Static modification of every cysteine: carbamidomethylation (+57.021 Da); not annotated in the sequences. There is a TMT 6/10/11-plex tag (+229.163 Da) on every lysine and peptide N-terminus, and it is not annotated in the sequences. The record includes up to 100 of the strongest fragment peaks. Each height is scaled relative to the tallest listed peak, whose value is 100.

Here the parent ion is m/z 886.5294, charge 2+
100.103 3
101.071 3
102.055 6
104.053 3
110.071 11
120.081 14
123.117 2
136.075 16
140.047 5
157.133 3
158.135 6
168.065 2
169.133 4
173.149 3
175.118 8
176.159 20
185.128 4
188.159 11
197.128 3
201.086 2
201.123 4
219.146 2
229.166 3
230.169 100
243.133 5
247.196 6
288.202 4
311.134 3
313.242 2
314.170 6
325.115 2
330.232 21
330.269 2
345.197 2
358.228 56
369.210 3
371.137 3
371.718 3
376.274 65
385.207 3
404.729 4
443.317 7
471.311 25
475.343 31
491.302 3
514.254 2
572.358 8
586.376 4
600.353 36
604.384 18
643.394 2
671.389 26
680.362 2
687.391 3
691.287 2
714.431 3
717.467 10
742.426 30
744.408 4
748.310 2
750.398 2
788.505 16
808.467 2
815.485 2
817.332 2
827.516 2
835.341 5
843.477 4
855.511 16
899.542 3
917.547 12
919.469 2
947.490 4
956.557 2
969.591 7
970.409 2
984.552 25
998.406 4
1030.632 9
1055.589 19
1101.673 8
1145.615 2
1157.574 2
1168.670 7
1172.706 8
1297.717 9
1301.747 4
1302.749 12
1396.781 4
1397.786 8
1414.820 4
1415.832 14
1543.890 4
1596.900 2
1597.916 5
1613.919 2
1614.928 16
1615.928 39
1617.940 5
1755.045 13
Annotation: 101.071 = imm. Q, 102.055 = imm. E, 157.133 = AL-CO internal, 185.128 = AL internal, 201.086 = EA internal, 230.169 = whole tag, 243.133 = LE internal, 314.170 = LEA internal, 330.232 = a1, 358.228 = b1, 376.274 = y1, 385.207 = LEAA internal, 443.317 = a2, 471.311 = b2, 475.343 = y2, 572.358 = a3, 586.376 = y3-H2O, 600.353 = b3, 604.384 = y3, 643.394 = a4, 671.389 = b4, 714.431 = a5, 717.467 = y4, 742.426 = b5, 788.505 = y5, 827.516 = a6, 855.511 = b6, 899.542 = y6-H2O, 917.547 = y6, 956.557 = a7, 984.552 = b7, 1030.632 = y7, 1055.589 = b8, 1101.673 = y8, 1168.670 = b9, 1172.706 = y9, 1297.717 = b10, 1301.747 = y10, 1396.781 = b11, 1414.820 = y11
Candidates, best first:
1) QLEAALEALEVK (confidence 99%)
Mods: only the fixed ones
Formula: C74[13C]8H140N16[15N]2O24
Monoisotopic mass: 1771.0497 Da
Share of listed intensity explained: 65%
Protein match: Isoaspartyl peptidase/L-asparaginase (NEMVEDRAFT_v1g114558, A7SDS8)
Residues: 158-169
Species: Nematostella vectensis
Precursor neutral mass: 1771.044 Da

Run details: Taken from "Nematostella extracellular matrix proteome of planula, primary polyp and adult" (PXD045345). The specimen is from Nematostella vectensis. Sample details: material: decellularized mesoglea (extracellular matrix). The proteins underwent trypsin digestion. Spectra from Q Exactive.